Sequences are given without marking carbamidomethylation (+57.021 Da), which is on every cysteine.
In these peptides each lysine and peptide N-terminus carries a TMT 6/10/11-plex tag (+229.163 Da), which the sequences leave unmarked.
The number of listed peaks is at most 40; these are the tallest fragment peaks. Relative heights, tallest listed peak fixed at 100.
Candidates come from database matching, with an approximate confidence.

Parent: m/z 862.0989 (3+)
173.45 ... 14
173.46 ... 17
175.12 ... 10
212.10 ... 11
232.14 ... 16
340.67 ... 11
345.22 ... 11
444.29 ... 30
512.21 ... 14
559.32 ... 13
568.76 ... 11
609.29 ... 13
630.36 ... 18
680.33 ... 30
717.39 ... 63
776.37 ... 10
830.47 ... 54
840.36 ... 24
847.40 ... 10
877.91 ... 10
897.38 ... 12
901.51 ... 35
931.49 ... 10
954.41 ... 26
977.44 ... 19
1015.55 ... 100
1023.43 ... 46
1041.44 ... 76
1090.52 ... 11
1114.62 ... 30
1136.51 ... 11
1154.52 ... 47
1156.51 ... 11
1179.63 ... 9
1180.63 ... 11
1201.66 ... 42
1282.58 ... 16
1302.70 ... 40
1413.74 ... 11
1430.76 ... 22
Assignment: TMM[+15.9949]ACGGSIQTSVNALSADVLGR (prob. 50%); or TM[+15.9949]MACGGSIQTSVNALSADVLGR (prob. 45%)
These differ only in where the modification sits.
From protein: T-complex protein 1 subunit eta (CCT7, Q99832)
Protein positions: 322-344
Annotation for the first candidate:
1015.55	y10
1041.44	b8
717.39	y7
830.47	y8
1154.52	b9
1023.43	b8-H2O
1201.66	y12
1302.70	y13
901.51	y9
680.33	b4
1114.62	y11
444.29	y4
954.41	b7
840.36	b5
1430.76	y14
977.44	b8-CH4SO
630.36	y6
1282.58	b10
232.14	y2
559.32	y5
609.29	b3
897.38	b6
1090.52	b9-CH4SO
1413.74	y14-NH3
1136.51	b9-H2O
345.22	y3
776.37	b5-CH4SO
175.12	y1

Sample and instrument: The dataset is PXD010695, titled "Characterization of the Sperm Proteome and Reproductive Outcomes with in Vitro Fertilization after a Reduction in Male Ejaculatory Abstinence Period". Source organism: Homo sapiens. Experimental condition: material: sperm from semen; clinical group: normal. Proteins were cut into peptides with trypsin. These are HCD spectra acquired on Orbitrap Fusion.